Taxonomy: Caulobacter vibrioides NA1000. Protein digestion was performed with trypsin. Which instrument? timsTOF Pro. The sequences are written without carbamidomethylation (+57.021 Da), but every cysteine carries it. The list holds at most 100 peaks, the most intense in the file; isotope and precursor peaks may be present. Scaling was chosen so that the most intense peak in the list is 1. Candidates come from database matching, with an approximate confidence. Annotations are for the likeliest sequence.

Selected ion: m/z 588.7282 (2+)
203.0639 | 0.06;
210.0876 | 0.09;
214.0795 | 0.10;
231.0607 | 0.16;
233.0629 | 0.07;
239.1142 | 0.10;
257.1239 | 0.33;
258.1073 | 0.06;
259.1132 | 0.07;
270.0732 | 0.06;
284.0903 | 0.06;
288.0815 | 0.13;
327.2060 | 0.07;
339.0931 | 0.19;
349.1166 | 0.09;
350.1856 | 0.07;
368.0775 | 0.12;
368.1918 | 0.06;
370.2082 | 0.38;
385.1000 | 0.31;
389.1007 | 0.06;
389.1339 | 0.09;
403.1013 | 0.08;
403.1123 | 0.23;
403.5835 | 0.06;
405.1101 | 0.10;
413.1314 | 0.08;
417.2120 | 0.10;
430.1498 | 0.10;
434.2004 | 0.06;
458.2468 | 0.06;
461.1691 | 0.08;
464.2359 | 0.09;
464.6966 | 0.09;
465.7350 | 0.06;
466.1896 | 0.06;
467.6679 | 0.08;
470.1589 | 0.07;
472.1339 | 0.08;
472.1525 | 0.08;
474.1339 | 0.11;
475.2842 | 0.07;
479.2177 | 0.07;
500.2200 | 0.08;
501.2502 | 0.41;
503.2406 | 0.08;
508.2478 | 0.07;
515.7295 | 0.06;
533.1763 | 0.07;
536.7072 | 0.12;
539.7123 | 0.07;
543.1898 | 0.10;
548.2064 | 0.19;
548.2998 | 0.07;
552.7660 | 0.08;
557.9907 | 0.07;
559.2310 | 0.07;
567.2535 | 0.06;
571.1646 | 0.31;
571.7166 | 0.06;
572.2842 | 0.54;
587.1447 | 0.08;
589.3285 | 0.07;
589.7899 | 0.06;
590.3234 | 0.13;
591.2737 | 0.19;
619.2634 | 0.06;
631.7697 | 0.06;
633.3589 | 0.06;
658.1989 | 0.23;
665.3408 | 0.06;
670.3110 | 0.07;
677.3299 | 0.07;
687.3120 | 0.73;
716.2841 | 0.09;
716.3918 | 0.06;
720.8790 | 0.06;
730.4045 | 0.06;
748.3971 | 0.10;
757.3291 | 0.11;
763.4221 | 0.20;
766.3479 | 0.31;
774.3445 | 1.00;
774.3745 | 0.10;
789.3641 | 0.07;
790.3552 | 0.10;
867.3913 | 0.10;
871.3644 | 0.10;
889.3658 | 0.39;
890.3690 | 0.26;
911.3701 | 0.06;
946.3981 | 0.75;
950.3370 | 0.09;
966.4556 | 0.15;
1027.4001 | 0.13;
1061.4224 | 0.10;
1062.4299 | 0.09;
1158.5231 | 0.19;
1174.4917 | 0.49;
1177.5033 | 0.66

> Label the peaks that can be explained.
y2 +TH = 257.1239, y3 +L = 370.2082, y4 +M = 501.2502, y5 +A = 572.2842, y6 +D = 687.3120, y7 +S = 774.3445, y8 +D = 889.3658, y9 +G = 946.3981, y10 +D = 1061.4224, b2 +DD = 231.0607, b3 +G = 288.0815, b4 +D = 403.1123, y2-H2O = 239.1142, y8-H2O = 871.3644, y9-H2O 2+ = 464.6966, b3-H2O = 270.0732, b4-H2O = 385.1000, b5-H2O = 472.1339, b7-H2O = 658.1989, a2 = 203.0639, y8 iso1 = 890.3690, y10 iso1 = 1062.4299

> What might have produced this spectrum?
DDGDSDAMLTH
Conf.: firm
Runners-up: n/a

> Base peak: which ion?
m/z 774.3445: y7, the last 7 residues (SDAMLTH), charge 1+.

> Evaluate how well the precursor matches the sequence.
The error is +1.5 ppm, given a calculated m/z of 588.7273.